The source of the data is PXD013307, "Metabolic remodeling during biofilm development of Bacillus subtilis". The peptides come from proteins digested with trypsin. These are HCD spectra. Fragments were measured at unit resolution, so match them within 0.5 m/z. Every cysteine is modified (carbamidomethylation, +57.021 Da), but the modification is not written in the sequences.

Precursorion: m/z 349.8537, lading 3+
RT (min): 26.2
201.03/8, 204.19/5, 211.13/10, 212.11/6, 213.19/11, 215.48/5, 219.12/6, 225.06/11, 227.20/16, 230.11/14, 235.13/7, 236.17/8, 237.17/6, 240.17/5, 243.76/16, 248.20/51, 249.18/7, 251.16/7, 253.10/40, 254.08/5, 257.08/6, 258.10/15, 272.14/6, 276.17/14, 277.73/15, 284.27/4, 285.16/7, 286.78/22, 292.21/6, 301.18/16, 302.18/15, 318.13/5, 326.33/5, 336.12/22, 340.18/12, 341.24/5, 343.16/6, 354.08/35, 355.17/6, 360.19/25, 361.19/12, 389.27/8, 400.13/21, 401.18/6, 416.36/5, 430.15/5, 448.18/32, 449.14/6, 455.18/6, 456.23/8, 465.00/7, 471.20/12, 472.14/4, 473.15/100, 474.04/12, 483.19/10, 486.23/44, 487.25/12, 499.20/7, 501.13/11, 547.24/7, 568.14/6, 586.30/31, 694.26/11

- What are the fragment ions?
  - y(4)++, 225.06
- y(2)-H2O, 230.11
- y(2), 248.20
- b(4)++, 251.16
- b(3)-H2O, 336.12
- y(3)-H2O, 343.16
- b(3), 354.08
- b(3) isotope, 355.17
- y(3), 361.19
- y(7)++, 416.36
- y(4), 448.18
- y(4) isotope, 449.14
- b(4)-H2O, 483.19
- b(4), 501.13
- y(5), 547.24
- y(6), 694.26

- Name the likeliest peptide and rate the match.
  {"TDHFVSLTK": "high"}

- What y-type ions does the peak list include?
  y2, y3, y4, y5, y6 and y7.